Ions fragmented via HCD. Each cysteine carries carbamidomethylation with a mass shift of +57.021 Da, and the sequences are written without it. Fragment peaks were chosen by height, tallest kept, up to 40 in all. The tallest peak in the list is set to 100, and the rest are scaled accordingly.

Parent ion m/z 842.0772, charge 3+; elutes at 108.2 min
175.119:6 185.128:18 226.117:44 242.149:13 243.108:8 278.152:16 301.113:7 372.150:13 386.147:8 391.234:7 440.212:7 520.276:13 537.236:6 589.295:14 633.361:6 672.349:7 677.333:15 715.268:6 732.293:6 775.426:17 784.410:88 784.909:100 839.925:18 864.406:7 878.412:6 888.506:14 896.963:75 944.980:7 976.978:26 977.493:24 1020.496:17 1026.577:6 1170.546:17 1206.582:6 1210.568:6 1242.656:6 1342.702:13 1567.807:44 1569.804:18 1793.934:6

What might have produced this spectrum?
IAGNESCPQPQTSEHLAAIEIMK (confident, 99%)

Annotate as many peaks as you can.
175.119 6 none
185.128 18 b2
226.117 44 int(PQ)
242.149 13 b3
243.108 8 int(AGN)
278.152 16 y2
301.113 7 int(GNE)
372.150 13 int(AGNE)
386.147 8 int(CPQ)
391.234 7 y3
440.212 7 none
520.276 13 y4
537.236 6 none
589.295 14 none
633.361 6 y5
672.349 7 none
677.333 15 none
715.268 6 b7-NH3
732.293 6 b7
775.426 17 none
784.410 88 y14²⁺
784.909 100 y14²⁺ 13C
839.925 18 y15-NH3²⁺
864.406 7 none
878.412 6 none
888.506 14 none
896.963 75 y16²⁺
944.980 7 none
976.978 26 y17²⁺
977.493 24 none
1020.496 17 y18²⁺
1026.577 6 none
1170.546 17 y21²⁺
1206.582 6 none
1210.568 6 none
1242.656 6 none
1342.702 13 y12
1567.807 44 y14
1569.804 18 none
1793.934 6 none

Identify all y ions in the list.
y2, y3, y4, y5, y12, y14, y16, y17, y18 and y21.